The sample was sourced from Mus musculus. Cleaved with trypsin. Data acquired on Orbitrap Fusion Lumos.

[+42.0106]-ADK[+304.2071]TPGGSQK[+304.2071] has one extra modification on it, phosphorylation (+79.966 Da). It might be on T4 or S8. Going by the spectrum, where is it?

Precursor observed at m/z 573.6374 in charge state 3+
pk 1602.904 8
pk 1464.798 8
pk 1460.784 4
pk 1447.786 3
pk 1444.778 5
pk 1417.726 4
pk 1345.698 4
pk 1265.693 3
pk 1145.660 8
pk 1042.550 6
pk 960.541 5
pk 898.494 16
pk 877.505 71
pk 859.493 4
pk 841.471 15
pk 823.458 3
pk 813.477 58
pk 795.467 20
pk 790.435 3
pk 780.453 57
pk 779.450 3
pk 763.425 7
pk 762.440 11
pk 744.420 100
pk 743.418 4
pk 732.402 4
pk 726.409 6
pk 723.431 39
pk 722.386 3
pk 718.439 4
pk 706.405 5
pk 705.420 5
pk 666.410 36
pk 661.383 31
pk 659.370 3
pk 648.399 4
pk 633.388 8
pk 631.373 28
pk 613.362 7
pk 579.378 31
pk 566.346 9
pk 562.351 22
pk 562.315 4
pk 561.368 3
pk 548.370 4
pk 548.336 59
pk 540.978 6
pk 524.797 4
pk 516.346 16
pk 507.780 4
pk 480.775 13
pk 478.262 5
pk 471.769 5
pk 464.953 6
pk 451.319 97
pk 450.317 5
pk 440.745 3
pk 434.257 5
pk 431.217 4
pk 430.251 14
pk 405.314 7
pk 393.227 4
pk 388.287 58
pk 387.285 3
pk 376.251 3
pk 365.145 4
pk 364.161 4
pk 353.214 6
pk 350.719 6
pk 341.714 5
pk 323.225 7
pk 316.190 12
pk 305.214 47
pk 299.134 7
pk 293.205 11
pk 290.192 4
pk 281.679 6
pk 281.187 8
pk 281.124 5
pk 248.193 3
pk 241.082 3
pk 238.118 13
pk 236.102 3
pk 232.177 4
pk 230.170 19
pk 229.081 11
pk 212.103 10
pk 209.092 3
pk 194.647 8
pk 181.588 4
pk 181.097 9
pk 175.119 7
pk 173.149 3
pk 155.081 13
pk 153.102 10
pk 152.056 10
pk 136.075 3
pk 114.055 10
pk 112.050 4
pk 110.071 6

Position of the modification: T4. Written out: [+42.0106]-ADK[+304.2071]T[+79.9663]PGGSQK[+304.2071]. The evidence from y4 at 723.431, y5 at 780.453 and y6 at 877.505 fits T4 and not S8.

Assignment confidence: very high
Labelled peaks:
744.420: b4-H3PO4
451.319: y1
877.505: y6
548.336: int. DK[+304.2071]
780.453: y5
305.214: cleaved tag
723.431: y4
666.410: y3
661.383: b3
579.378: y2
562.351: y2-NH3
898.494: b6-H3PO4
841.471: b5-H3PO4
430.251: y6-H2O^2+
155.081: int. PG
480.775: y7-H3PO4^2+
229.081: b2
762.440: y5-H2O
212.103: int. PGG
114.055: b1
633.388: a3
763.425: y5-NH3
299.134: int. PGGS
1042.550: b8-H3PO4
353.214: y4-H2O^2+
281.679: y2-NH3^2+
540.978: p-H3PO4^3+
705.420: y4-H2O
478.262: b7-H3PO4^2+
960.541: y7-H3PO4
706.405: y4-NH3
648.399: y3-H2O
290.192: y2^2+
859.493: y6-H2O
561.368: y2-H2O